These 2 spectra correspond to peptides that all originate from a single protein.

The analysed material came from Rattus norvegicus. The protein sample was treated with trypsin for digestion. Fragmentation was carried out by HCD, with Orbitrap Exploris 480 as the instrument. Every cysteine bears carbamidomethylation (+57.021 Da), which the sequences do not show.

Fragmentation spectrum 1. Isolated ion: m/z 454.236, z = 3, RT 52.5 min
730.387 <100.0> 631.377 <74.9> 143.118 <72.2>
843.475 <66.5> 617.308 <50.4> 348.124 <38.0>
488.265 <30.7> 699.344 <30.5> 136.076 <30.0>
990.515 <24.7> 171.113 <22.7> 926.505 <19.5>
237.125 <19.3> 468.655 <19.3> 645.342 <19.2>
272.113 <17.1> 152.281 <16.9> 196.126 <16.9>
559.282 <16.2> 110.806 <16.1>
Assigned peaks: y4 (488.265) | y5 (617.308) | y6 (730.387) | y7 (843.475) | y8 (990.515) | y11(2+) (645.342) | b2 (171.113) | a2 (143.118) | internal-AEM(ox) (348.124)
Best candidate: AVAEM(ox)ILEGHFK - 99%

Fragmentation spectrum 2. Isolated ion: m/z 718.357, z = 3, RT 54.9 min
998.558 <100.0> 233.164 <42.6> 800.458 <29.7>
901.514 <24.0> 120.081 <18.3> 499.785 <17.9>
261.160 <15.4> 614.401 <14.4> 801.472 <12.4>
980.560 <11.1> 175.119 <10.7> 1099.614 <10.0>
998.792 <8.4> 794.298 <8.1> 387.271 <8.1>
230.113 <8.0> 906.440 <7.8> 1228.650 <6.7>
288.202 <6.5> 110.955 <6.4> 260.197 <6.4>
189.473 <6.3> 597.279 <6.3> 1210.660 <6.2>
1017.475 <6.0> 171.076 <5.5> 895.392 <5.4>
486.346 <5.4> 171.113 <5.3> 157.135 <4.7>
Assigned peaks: y1 (175.119) | y2 (288.202) | y3 (387.271) | y4 (486.346) | y5 (614.401) | y7 (800.458) | y8 (901.514) | y9 (998.558) | y9(2+) (499.785) | y10 (1099.614) | y11 (1228.650) | b2 (261.160) | y9-H2O (980.560) | y11-H2O (1210.660) | a2 (233.164) | Imm-F (120.081)
Best candidate: FITSSNQM(ox)ETPTGEQVVLR - 99%

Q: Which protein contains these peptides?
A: FAD-dependent oxidoreductase domain-containing protein 1 (Foxred1, A6JYJ8).

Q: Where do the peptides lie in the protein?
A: FITSSNQMETPTGEQVVLR (247-265), AVAEMILEGHFK (452-463).

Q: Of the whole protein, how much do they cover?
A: 31 of 487 residues, which is 6%.